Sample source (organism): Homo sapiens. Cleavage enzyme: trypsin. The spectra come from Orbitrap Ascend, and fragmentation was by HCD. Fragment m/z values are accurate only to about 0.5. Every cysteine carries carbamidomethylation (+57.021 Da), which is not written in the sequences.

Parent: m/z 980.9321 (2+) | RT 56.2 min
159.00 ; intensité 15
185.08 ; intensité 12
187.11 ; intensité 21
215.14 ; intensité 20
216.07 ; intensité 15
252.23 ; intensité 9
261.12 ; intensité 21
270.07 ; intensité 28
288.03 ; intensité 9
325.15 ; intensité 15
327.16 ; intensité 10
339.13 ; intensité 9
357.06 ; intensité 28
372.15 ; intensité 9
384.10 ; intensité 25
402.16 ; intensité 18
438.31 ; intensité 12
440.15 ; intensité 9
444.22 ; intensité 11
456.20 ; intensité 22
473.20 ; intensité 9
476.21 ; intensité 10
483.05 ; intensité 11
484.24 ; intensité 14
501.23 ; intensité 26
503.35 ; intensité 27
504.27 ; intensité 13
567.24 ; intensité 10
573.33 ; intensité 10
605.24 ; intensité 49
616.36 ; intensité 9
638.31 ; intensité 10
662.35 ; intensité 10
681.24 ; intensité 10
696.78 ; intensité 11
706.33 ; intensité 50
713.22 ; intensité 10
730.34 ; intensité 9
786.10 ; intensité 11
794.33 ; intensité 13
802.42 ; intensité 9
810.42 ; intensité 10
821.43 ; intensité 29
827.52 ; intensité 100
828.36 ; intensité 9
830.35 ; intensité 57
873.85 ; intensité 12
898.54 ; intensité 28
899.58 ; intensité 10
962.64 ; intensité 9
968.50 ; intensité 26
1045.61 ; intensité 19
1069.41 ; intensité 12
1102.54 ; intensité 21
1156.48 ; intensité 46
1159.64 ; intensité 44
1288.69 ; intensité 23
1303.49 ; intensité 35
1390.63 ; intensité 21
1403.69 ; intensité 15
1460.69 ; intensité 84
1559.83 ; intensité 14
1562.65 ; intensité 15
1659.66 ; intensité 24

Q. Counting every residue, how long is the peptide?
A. It has 17 residues.

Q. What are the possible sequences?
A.
1) TLSPGDSFSTFDTPYCR[+10.0083] (0.99)

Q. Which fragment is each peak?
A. [(185.08, "y1+"), (605.24, "y4+"), (706.33, "y5+"), (821.43, "y6+"), (968.50, "y7+"), (1069.41, "y8+"), (1156.48, "y9+"), (1303.49, "y10+"), (1390.63, "y11+"), (1562.65, "y13+"), (1659.66, "y14+"), (830.35, "y14++"), (873.85, "y15++"), (215.14, "b2+"), (456.20, "b5+"), (327.16, "y2-H2O+"), (438.31, "b5-H2O+"), (187.11, "a2+")]

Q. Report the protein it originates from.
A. Omega-amidase NIT2 (NIT2, Q9NQR4), residues 131 to 147.

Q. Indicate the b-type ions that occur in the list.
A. b2 and b5.

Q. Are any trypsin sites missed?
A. No site was missed.